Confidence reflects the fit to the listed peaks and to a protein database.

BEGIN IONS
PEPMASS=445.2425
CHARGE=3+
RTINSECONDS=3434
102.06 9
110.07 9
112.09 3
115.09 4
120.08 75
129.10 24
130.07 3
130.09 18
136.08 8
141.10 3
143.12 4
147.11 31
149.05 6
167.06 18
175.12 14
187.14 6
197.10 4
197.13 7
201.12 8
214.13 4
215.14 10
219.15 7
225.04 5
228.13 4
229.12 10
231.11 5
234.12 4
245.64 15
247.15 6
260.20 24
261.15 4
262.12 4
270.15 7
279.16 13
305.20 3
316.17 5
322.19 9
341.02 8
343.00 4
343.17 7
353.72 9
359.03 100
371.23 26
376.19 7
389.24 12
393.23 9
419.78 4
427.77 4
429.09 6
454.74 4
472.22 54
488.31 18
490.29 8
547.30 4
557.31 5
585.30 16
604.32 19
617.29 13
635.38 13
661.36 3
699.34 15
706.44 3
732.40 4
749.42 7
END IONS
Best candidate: GREEINFVEIK (0.99)
Error: +1.4 ppm | Bond coverage: 9 of 10 | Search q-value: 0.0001 | Protein's organism: Homo sapiens | Neutral mass: 1332.706 Da
Peaks accounted for: {"102.06": "imm(E)", "112.09": "imm(R-NH3)", "120.08": "imm(F)", "129.10": "y1-H2O", "130.09": "y1-NH3", "147.11": "y1", "197.10": "b2-NH3", "201.12": "internal-VE-CO", "214.13": "b2", "219.15": "internal-FV-CO", "228.13": "internal-IN", "229.12": "internal-VE", "234.12": "internal-NF-CO", "247.15": "internal-FV", "260.20": "y2", "262.12": "internal-NF", "343.17": "b3", "371.23": "y3-H2O", "376.19": "internal-FVE", "389.24": "y3", "472.22": "b4", "488.31": "y4", "557.31": "a5", "585.30": "b5", "635.38": "y5", "699.34": "b6", "732.40": "y6-NH3", "749.42": "y6"}

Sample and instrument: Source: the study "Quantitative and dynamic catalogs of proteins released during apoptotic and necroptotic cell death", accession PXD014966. Source species: Homo sapiens. Cleavage enzyme: trypsin. MS2 fragmentation method: HCD.